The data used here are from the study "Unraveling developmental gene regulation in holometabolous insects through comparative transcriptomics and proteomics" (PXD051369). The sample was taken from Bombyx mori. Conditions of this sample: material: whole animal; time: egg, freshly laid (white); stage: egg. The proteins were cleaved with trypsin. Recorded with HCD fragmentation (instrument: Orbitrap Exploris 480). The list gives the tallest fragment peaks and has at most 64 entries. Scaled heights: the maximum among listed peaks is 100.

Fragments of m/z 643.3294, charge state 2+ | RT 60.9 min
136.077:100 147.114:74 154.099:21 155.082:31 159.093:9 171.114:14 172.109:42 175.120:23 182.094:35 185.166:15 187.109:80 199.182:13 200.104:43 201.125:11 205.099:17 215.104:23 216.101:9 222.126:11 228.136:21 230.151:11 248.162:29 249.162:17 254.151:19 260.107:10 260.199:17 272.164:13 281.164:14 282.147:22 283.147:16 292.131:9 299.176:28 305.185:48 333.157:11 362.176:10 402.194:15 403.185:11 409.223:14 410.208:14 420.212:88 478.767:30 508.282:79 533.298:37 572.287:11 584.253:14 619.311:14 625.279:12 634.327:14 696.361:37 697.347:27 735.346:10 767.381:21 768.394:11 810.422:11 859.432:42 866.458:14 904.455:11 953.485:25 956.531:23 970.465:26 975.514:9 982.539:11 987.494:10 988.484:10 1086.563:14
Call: QAVQYYLN(+0.98)GTK (confidence 99%)
Modified residues: deamidation on N8
Monoisotopic mass: 1284.6350 Da
Precursor error: +7.2 ppm
Neutral mass: 1284.644 Da
Ion assignments: [(136.077, "Y immonium"), (147.114, "y1"), (171.114, "internal-AV"), (172.109, "a2"), (182.094, "b2-18"), (200.104, "b2"), (228.136, "internal-VQ"), (230.151, "y2-18"), (248.162, "y2"), (281.164, "b3-18"), (282.147, "b3-17"), (292.131, "internal-QY"), (299.176, "b3"), (305.185, "y3"), (402.194, "y4-18"), (403.185, "y4-17"), (409.223, "b4-18"), (410.208, "b4-17"), (420.212, "y4"), (533.298, "y5"), (572.287, "b5-18"), (634.327, "prec-18^2"), (696.361, "y6"), (735.346, "b6-18"), (859.432, "y7"), (866.458, "b7"), (970.465, "y8-17"), (987.494, "y8"), (1086.563, "y9")]